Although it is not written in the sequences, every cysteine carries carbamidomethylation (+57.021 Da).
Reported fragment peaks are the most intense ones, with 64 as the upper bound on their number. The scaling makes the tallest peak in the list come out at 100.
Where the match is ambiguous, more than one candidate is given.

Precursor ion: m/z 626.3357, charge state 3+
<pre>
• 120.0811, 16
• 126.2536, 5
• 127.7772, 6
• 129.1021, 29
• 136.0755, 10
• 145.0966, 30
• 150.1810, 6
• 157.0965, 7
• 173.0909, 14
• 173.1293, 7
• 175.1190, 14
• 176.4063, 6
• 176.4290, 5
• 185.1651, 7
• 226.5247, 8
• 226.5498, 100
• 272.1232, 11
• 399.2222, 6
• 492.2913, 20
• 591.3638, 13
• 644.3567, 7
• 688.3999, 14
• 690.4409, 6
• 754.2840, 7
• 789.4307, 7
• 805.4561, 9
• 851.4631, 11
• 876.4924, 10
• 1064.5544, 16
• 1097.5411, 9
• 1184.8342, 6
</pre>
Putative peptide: TAQGVLDKGMADVVFIGR
Probability: 90%
Formula: C82H137N23O25S
Calculated monoisotopic mass: 1875.9877 Da
Precursor mass error: -1.3 ppm
Source protein: NADH:flavin oxidoreductase/NADH oxidase N-terminal domain-containing protein (FOMPIDRAFT_43421, S8EJL0)
Precursor neutral mass: 1875.985 Da
Order taken from the database: T1-A2, Q3-K8, G9-M10, D12-V13, F15-G17
Labelled peaks:
145.0966 a2
492.2913 y4
1064.5544 y10
120.0811 immonium F
175.1190 y1
173.0909 b2
591.3638 y5
876.4924 y8
805.4561 y7

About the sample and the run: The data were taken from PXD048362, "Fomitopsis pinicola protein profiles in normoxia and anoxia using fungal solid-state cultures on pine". The sample was sourced from Fomitopsis pinicola. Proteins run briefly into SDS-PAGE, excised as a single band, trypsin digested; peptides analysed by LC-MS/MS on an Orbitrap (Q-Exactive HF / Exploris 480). The protease used was trypsin. The measurements were made on Orbitrap Exploris 480.